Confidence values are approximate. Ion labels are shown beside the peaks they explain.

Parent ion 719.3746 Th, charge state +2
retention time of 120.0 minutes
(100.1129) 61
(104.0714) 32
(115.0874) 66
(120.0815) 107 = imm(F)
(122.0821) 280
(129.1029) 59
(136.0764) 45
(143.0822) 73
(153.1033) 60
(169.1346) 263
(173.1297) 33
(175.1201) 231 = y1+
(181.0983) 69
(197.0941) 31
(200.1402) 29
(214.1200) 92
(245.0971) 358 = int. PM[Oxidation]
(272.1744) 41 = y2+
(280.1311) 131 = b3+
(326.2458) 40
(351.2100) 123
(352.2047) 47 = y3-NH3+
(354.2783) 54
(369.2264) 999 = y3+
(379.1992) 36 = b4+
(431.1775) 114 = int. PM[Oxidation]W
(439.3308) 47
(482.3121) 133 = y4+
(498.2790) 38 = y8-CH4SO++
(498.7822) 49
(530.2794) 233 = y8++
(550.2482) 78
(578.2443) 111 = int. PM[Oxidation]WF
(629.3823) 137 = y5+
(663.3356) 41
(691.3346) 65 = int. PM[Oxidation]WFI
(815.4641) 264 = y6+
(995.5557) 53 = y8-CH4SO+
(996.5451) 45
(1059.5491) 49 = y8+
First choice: [Gln->pyro-Glu]-QAPVPM[Oxidation]WFIPPR (confidence 99%)
Mods: cyclisation to pyroglutamate on the N-terminus and oxidation on M6; Calculated mass: 1436.7275 Da; Error: +5.0 ppm; Matched intensity: 65%; Bonds covered: 8 of 11; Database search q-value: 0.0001; Measured neutral mass: 1436.735 Da; Stretches of unproven order: Q1-P3, P5-M6

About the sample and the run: Species listed for the study: Ixodes scapularis and Oryctolagus cuniculus. The study identifies proteins forming the inner core layer of Ixodes scapularis attachment cement, aiming to find targets whose disruption would prevent tick feeding. Cement was isolated by laser-capture microdissection from cryosections of rabbit skin biopsies at sites where adult female ticks had been attached for 6 h or 24 h, and proteins were identified by LC-MS/MS, with unfed tick mouthparts used for comparison. Sample conditions: extract: urea protein extract, trypsin digest. enzyme=trypsin. The instrument used was Q Exactive HF.